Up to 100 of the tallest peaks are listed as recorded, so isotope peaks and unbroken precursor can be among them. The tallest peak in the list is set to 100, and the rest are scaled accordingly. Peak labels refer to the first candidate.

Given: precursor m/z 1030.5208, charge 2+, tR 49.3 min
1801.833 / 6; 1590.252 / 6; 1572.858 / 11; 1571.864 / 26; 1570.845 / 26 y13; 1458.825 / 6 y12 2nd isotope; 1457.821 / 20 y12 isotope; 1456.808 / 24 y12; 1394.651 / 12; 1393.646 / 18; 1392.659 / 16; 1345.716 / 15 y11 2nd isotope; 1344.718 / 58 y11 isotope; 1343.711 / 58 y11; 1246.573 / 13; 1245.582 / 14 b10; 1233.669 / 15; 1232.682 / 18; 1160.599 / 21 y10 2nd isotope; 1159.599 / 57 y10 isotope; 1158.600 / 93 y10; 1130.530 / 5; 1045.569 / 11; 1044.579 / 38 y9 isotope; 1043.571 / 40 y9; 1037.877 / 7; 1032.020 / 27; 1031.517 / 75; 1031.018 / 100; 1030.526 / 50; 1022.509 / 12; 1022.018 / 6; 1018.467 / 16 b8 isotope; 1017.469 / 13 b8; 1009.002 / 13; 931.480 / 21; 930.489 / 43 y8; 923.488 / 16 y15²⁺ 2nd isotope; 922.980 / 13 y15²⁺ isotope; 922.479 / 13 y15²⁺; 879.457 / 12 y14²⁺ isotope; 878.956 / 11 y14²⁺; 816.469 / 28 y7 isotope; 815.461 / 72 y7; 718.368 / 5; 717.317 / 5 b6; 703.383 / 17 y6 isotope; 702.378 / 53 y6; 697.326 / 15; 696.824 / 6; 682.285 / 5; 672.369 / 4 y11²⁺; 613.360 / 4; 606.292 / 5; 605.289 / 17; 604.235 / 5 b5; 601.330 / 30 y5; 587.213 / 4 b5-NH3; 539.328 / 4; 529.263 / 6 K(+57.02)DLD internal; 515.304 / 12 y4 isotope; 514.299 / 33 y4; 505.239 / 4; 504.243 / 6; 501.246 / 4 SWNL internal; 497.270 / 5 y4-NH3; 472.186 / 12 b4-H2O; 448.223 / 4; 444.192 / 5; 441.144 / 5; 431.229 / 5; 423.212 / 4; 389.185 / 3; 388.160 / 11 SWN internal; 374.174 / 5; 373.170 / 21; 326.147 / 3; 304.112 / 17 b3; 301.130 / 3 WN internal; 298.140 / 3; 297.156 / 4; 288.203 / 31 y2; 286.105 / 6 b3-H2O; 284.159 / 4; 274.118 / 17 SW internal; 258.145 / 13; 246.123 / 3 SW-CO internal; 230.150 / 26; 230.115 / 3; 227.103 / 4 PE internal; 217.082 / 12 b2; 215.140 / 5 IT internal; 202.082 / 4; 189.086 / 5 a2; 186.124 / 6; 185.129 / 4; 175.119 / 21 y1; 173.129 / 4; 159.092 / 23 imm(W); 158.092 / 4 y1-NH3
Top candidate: SESWNLK(+57.02)DLDITSPELR [0.90]
Modified residues: carbamidomethylation on K7
Precursor error: +2.4 ppm
Intensity explained: 61%
Bonds covered: 14 of 16
From protein: E3 ubiquitin-protein ligase TRIM21 (TRIM21, P19474)
Position in protein: 254-270
Taxon: Homo sapiens
Precursor neutral mass: 2059.027 Da
Residues the ladder does not order: S1-E2, P14-E15

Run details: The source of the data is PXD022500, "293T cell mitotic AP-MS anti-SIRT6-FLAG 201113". This one is from Homo sapiens. Recorded for this sample: strain: HEK293T; material: cells; treatment: paclitaxel (mitotic arrest); time: mitosis; medium: DMEM with 10% fetal bovine serum; extract: anti-FLAG immunoprecipitation, in-gel digest. The digest was prepared with trypsin. How were the spectra acquired? On Q Exactive HF, using HCD.